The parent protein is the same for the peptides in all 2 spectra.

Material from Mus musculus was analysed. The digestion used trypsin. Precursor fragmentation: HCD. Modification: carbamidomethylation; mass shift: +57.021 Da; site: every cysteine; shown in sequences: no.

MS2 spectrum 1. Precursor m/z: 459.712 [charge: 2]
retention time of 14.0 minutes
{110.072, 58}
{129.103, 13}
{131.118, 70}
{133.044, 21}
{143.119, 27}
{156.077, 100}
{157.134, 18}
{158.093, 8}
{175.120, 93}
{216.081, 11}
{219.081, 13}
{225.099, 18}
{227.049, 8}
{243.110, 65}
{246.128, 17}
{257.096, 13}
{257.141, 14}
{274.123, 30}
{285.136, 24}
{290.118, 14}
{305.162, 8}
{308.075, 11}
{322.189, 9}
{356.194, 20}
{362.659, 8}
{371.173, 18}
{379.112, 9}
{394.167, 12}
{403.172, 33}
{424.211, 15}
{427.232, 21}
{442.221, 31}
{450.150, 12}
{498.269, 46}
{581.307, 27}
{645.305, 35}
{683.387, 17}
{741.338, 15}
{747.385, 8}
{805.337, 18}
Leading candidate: LCM(+15.99)AALSH (almost certain, 99%)
Ions assigned:
156.077,y1
243.110,y2
110.072,imm(H)
498.269,y5
645.305,y6
403.172,y7(2+)
274.123,b2
581.307,y6-64
427.232,y4
133.044,imm(C(cam))
356.194,y3
225.099,y2-18
371.173,y7-64(2+)
805.337,y7
246.128,a2
741.338,y7-64
290.118,int. M(+15.99)AA
219.081,int. M(+15.99)A
450.150,int. CM(+15.99)AA
394.167,y7-18(2+)
308.075,int. CM(+15.99)
379.112,int. CM(+15.99)A

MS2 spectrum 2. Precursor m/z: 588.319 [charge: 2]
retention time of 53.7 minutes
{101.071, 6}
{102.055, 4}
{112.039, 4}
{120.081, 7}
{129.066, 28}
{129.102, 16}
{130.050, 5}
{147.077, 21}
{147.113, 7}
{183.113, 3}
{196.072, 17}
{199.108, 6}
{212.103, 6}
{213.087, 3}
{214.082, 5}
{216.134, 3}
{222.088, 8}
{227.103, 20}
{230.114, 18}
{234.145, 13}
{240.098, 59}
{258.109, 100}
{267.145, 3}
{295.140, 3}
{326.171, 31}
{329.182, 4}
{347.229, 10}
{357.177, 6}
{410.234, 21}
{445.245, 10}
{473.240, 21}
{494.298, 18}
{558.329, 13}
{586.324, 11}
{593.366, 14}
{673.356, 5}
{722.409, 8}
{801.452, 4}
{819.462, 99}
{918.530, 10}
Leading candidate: (+27.99)-TQVPEVFLSK (highly likely, 85%)
Ions assigned:
258.109,b2
819.462,y7
240.098,b2-18
326.171,int. VPE
473.240,int. PEVF
410.234,y7(2+)
227.103,int. PE
230.114,a2
494.298,y4
129.102,y1-18
593.366,y5
234.145,y2
586.324,int. PEVFL
347.229,y3
918.530,y8
722.409,y6
147.113,y1
120.081,imm(F)
101.071,imm(Q)
199.108,int. PE-28
357.177,b3
130.050,b1
673.356,int. PEVFLS
329.182,a3
801.452,y7-18
102.055,a1
216.134,y2-18

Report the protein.
Vitamin D-binding protein (Gc, P21614).

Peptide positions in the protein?
LCMAALSH (121-128), TQVPEVFLSK (354-363).

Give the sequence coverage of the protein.
Residue count: 18 covered of 476 total (4%).